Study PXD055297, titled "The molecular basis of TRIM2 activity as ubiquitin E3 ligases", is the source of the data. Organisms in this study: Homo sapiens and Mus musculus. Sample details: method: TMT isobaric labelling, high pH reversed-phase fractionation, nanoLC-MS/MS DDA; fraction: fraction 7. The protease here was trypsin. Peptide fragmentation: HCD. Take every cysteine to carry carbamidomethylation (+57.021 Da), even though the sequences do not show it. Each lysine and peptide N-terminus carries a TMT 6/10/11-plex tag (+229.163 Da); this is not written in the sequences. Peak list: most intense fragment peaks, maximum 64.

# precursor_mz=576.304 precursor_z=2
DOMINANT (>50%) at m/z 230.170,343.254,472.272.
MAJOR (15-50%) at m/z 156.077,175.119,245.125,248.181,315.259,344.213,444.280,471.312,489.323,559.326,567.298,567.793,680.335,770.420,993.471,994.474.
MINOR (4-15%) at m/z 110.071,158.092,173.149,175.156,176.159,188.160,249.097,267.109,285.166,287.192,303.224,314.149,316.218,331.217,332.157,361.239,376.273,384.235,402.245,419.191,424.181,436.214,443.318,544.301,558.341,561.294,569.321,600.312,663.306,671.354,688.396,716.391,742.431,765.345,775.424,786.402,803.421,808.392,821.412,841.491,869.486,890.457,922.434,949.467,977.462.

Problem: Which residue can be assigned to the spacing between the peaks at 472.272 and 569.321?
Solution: Taking the difference yields 97.049, in agreement with proline (P), residue mass 97.053.

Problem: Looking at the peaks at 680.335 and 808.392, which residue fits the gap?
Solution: The gap is 128.057, which matches glutamine (Q), residue mass 128.059.

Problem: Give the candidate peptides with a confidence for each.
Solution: NQPFSSSR - 99%

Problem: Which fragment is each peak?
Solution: 158.092 y1-17, 175.119 y1, 230.170 tag ion, 245.125 y2-17, 316.218 a1, 332.157 y3-17, 344.213 b1, 419.191 y4-17, 436.214 y4, 444.280 a2, 472.272 b2, 567.298 parent-18(2+), 567.793 parent-17(2+), 569.321 b3, 663.306 y6-17, 680.335 y6, 688.396 a4, 716.391 b4, 775.424 a5, 786.402 b5-17, 803.421 b5, 808.392 y7, 890.457 b6

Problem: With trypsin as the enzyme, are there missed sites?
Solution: Zero missed sites.

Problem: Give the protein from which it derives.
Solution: Poly(A) RNA polymerase, mitochondrial (Mtpap, Q9D0D3, Mus musculus), residues 518 to 525.

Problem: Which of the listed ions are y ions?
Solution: y1, y4, y6 and y7.